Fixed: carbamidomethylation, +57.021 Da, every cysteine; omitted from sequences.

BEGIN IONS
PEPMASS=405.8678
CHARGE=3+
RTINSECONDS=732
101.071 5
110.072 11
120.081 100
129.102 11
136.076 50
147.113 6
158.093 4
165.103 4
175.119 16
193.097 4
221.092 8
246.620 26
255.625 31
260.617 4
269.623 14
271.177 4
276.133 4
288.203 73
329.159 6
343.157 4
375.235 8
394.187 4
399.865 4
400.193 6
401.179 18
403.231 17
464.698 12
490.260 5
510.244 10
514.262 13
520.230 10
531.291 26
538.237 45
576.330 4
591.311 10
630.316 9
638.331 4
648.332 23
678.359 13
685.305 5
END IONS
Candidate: ERDHFQDLR - near certain
Calculated monoisotopic mass: 1214.5792 Da
Error: +1.9 ppm
Bond coverage: 6 of 8
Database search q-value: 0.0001
Protein match: Disks large homolog 5 (DLG5, Q8TDM6)
Protein positions: 64-72
Protein's organism: Homo sapiens
Neutral mass: 1214.582 Da
Stretches of unproven order: E1-D3
Identified fragments:
120.081  immonium F
288.203  y2
538.237  b4
531.291  y4
401.179  b3
403.231  y3
175.119  y1
269.623  b4²⁺
514.262  y4-NH3
678.359  y5
464.698  b7²⁺
110.072  immonium H
520.230  b4-H2O
510.244  a4
400.193  parent-NH3³⁺
685.305  b5
101.071  immonium Q
399.865  parent-H2O³⁺
271.177  y2-NH3
343.157  b5²⁺
260.617  b4-H2O²⁺
158.093  y1-NH3
276.133  FQ internal

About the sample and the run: The analysed material came from Homo sapiens. The sample: treatment: anti-DDX4 immunoprecipitation; extract: immunoprecipitate. Enzyme used for proteolysis: trypsin. Instrument: LTQ Orbitrap Elite; fragmentation: HCD.